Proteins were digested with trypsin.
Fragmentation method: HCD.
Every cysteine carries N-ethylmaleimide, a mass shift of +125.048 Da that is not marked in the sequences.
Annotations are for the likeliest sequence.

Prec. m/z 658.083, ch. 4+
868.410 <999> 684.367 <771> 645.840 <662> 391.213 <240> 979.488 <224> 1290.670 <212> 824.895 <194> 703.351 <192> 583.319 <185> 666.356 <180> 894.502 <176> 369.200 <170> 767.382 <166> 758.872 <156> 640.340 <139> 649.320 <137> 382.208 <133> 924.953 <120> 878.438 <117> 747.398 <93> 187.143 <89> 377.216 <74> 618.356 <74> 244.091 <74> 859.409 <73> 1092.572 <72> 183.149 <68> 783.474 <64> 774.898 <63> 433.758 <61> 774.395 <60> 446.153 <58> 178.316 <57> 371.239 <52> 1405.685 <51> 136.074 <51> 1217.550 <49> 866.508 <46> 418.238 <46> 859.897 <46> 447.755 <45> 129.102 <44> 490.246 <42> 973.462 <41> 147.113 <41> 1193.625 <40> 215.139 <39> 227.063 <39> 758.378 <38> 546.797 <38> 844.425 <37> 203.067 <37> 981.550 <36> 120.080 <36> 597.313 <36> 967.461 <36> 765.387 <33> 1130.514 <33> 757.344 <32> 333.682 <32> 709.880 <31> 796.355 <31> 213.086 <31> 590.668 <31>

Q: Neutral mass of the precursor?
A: M = (m/z − 1.00728) × 4 = 2628.303 Da.

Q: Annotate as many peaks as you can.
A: {"y1-H2O": 129.102, "y1": 147.113, "a2": 187.143, "internal SD": 203.067, "internal PD": 213.086, "b2": 215.139, "internal DQ": 244.091, "b6-H2O^2+": 333.682, "b3": 371.239, "b7-H2O^2+": 382.208, "b7^2+": 391.213, "y3": 418.238, "internal SDQD": 446.153, "b8^2+": 447.755, "y8^2+": 490.246, "b5": 583.319, "y10^2+": 597.313, "y5": 618.356, "y11^2+": 645.840, "y17^3+": 649.320, "b6-H2O": 666.356, "b6": 684.367, "y12^2+": 703.351, "y6": 747.398, "y13-H2O^2+": 758.378, "y13-NH3^2+": 758.872, "y13^2+": 767.382, "y14^2+": 824.895, "y15-H2O^2+": 859.409, "y15-NH3^2+": 859.897, "a8": 866.508, "y15^2+": 868.410, "y7": 878.438, "b8": 894.502, "y16^2+": 924.953, "y8": 979.488, "y9": 1092.572, "y10": 1193.625, "y11": 1290.670, "y12": 1405.685}

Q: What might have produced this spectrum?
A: TIRPDTPISDQDPTLTMETVRDK, 99%

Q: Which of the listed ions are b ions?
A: b2, b3, b5, b6, b7 and b8.

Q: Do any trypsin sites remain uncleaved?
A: 1 left uncut: after R21.

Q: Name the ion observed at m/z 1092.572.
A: That's y9 at m/z 1092.572, in other words the last 9 residues (LTMETVRDK), charge 1+.

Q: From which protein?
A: ubiquitinyl hydrolase 1 (Rt10032_c08g3463, A0A511KHV7, Rhodotorula toruloides), residues 697 to 719 (other genes whose proteins hold it: 3).